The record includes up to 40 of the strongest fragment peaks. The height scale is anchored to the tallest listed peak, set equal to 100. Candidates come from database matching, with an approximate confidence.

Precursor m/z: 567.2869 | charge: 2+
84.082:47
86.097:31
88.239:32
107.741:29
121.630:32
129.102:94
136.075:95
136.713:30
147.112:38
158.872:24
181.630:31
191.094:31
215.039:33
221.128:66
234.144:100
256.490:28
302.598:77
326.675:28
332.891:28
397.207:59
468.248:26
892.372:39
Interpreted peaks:
147.112,y1 +K
234.144,y2 +S
397.207,y3 +Y
129.102,y1-H2O
84.082,immonium K-NH3
86.097,immonium L/I
136.075,immonium Y
Proposed peptide: KNM[Oxidation]ISFYSK 0.90
Theoretical neutral mass: 1132.5587 Da
Explained intensity: 47%
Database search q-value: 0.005
Protein: NWD NACHT-NTPase N-terminal domain-containing protein (ASPBRDRAFT_105584, A0A1L9UEX8)
Protein positions: 144-152
Measured neutral mass: 1132.559 Da
Stretches of unproven order: K1-F6

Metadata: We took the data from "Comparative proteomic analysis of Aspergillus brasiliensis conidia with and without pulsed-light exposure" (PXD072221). The analysed material came from Aspergillus brasiliensis CBS 101740. The sample: strain: CBS 101740; material: conidia; treatment: untreated control; dose: 0 J/cm2. Digestion protease: trypsin. Measured on Q Exactive HF.